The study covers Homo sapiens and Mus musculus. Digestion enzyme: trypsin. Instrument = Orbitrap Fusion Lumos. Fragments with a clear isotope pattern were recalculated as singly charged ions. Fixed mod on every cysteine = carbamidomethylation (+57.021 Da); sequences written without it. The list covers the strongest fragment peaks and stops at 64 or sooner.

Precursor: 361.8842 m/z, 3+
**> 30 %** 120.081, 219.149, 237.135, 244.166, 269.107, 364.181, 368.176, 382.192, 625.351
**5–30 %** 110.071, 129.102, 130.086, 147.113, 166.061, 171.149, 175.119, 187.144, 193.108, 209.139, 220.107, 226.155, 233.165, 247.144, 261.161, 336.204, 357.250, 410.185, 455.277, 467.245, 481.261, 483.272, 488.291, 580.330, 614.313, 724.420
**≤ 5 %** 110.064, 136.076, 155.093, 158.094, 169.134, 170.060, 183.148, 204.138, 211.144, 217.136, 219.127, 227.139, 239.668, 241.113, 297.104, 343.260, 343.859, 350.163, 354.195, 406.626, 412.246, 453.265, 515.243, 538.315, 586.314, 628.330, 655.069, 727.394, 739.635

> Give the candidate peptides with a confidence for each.
LFVVHMLPK
P(correct): 99%
Also possible: none close

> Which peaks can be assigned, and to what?
m/z 110.07: Imm-H
m/z 120.08: Imm-F
m/z 129.10: y1-H2O
m/z 130.09: y1-NH3
m/z 147.11: y1
m/z 226.16: y2-H2O
m/z 227.14: y2-NH3
m/z 233.17: a2
m/z 244.17: y2
m/z 261.16: b2
m/z 336.20: internal VVH
m/z 354.20: y6-NH3++
m/z 357.25: y3
m/z 368.18: internal VHM
m/z 382.19: internal HML
m/z 412.25: y7++
m/z 467.25: internal VVHM
m/z 481.26: internal VHML
m/z 483.27: internal FVVH
m/z 488.29: y4
m/z 625.35: y5
m/z 724.42: y6
m/z 727.39: b6

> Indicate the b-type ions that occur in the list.
b2 and b6.

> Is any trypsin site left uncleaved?
None present.

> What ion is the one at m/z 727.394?
It is b6 at m/z 727.394: the first 6 residues (LFVVHM), charge 1+.